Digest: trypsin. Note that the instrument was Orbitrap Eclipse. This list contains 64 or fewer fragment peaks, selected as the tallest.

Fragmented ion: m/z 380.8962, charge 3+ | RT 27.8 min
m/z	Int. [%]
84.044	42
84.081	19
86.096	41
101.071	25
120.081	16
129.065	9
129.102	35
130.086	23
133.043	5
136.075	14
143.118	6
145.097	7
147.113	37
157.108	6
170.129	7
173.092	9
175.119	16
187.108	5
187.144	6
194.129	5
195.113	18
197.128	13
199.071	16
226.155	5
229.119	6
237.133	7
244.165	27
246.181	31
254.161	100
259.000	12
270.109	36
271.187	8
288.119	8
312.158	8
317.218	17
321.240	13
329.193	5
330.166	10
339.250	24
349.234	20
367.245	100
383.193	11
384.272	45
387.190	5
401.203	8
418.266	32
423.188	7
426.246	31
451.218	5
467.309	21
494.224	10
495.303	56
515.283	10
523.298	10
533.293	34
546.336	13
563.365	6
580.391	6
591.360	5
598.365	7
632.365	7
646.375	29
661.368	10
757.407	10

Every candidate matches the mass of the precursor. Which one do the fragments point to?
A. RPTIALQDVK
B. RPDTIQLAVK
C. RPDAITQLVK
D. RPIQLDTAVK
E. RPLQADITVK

RPIQLDTAVK (D). b and y ion matches: 3 for A, 4 for B, 4 for C, 9 for D and 6 for E.

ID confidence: confident
Interpreted peaks: 84.044 -> immonium Q-NH3; 84.081 -> immonium K-NH3; 86.096 -> immonium L/I; 101.071 -> immonium Q; 129.102 -> y1-H2O; 130.086 -> y1-NH3; 145.097 -> int TA-CO; 147.113 -> y1; 173.092 -> int TA; 175.119 -> b3-H2O^2; 229.119 -> int LD; 237.133 -> b2-NH3; 246.181 -> y2; 254.161 -> b2; 270.109 -> int DTA-H2O; 288.119 -> int DTA; 312.158 -> int LDT-H2O; 317.218 -> y3; 330.166 -> int LDT; 339.250 -> a3; 349.234 -> b3-H2O; 367.245 -> b3; 387.190 -> int DTAV; 401.203 -> int LDTA; 418.266 -> y4; 467.309 -> a4; 495.303 -> b4; 515.283 -> y5-H2O; 533.293 -> y5; 591.360 -> b5-NH3; 646.375 -> y6; 757.407 -> y7-NH3